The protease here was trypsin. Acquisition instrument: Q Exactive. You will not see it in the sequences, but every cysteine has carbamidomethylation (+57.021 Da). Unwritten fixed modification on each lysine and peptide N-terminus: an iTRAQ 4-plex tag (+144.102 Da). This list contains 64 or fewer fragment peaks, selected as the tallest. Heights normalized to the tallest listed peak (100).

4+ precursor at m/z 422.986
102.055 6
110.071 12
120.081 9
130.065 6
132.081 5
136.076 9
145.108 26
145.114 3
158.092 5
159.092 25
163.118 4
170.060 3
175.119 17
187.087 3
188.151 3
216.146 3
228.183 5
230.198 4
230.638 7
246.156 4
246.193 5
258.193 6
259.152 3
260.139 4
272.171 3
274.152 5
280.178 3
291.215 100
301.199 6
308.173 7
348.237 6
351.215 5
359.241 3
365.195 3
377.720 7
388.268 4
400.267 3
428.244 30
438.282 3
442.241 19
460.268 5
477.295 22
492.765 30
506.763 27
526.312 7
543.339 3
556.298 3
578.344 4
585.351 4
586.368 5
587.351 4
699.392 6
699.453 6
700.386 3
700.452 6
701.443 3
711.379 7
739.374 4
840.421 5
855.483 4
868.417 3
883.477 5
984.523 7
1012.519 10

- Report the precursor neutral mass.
  1687.915 Da, obtained as 4 × (m/z − 1.00728).

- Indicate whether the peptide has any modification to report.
  None.

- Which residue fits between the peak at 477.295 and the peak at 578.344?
  The distance between the peaks is 101.049, which fits the residue mass of threonine (T), 101.048.

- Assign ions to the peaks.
  y1 +K = 291.215, y2 +W = 477.295, y3 +T = 578.344, b1 +E = 274.152, b3 +LR = 543.339, b3^2 = 272.171, b5^2 +PN = 377.720, b6 +E = 883.477, b6^2 = 442.241, b7 +E = 1012.519, b7^2 = 506.763, b8^2 +V = 556.298, y2-17 = 460.268, y2-17^2 = 230.638, y10-18^2 = 699.392, b3-17 = 526.312, a1 = 246.156, a2 = 359.241, a6 = 855.483, a7 = 984.523, immonium E = 102.055, immonium W = 159.092, whole tag = 145.108

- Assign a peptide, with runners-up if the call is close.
  ELRPNEEVTWK
How sure: near certain, 99%
Could also be: none found